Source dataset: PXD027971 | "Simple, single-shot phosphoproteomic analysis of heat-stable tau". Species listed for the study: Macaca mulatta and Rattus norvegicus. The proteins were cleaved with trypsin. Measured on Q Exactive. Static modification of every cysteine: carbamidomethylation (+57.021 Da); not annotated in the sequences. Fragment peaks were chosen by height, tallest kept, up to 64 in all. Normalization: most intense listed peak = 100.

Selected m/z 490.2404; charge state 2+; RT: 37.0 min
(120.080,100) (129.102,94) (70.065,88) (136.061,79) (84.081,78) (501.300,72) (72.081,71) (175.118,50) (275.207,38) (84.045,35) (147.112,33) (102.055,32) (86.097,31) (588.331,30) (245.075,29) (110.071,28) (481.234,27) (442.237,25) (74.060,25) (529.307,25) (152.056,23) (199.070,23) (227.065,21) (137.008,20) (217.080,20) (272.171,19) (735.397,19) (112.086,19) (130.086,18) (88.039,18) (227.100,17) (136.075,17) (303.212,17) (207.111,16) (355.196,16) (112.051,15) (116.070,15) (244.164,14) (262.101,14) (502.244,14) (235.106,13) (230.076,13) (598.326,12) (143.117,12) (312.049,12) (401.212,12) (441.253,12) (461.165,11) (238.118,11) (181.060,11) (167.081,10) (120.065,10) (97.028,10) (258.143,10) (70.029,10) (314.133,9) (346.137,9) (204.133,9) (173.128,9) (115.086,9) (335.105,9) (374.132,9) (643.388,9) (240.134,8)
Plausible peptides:
1) EDFSPEKK (confidence 0.99)
PTMs: none | Error: +0.4 ppm | Matched intensity: 50% | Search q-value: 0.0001 | Protein: Microtubule-associated protein 1B (Map1b, P15205) | Protein's organism: Rattus norvegicus | Order taken from the database: E1-D2, P5-E6
Peak annotations:
70.065 → immonium P
84.045 → immonium E-H2O
84.081 → immonium K-NH3
88.039 → immonium D
102.055 → a1
120.080 → immonium F
129.102 → y1-H2O
130.086 → y1-NH3
147.112 → y1
217.080 → a2
227.065 → b2-H2O
245.075 → b2
275.207 → y2
314.133 → int(SPE)
355.196 → int(PEK)
374.132 → b3-H2O
461.165 → b4-H2O
481.234 → precursor-H2O++
501.300 → y4
588.331 → y5
735.397 → y6